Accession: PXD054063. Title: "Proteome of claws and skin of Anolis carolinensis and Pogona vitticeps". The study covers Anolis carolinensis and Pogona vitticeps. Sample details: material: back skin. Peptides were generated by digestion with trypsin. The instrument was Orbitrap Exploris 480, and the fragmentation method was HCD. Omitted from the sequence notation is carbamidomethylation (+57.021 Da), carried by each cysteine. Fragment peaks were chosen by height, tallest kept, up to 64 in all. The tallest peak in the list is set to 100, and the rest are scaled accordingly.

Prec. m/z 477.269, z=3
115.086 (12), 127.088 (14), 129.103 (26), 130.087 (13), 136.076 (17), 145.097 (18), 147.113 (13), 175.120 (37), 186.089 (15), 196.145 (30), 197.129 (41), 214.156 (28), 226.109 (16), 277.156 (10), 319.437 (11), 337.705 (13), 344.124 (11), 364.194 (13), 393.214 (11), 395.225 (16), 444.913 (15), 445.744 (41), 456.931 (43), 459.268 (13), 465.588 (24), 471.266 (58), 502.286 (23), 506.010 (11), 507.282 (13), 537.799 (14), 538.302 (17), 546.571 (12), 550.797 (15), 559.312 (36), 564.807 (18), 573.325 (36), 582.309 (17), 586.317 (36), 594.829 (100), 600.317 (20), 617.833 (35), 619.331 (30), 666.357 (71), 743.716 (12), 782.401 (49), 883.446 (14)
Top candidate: QLANITDRATK[Carbamyl]R 0.85
Mods: carbamylation on K11 | Formula: C58H104N22O20 | Matched intensity: 38% | Bonds covered: 7 of 11 | Species: Pogona vitticeps | Observed mass: 1428.785 Da
Fragment matches: y1 = 175.12; a2 = 214.16; y5^2+ = 337.71; y6^2+ = 395.23; y7^2+ = 445.74; parent-H2O^3+ = 471.27; y8^2+ = 502.29; y9-NH3^2+ = 550.80; y9^2+ = 559.31; y10-NH3^2+ = 586.32; y10^2+ = 594.83; b11-H2O^2+ = 619.33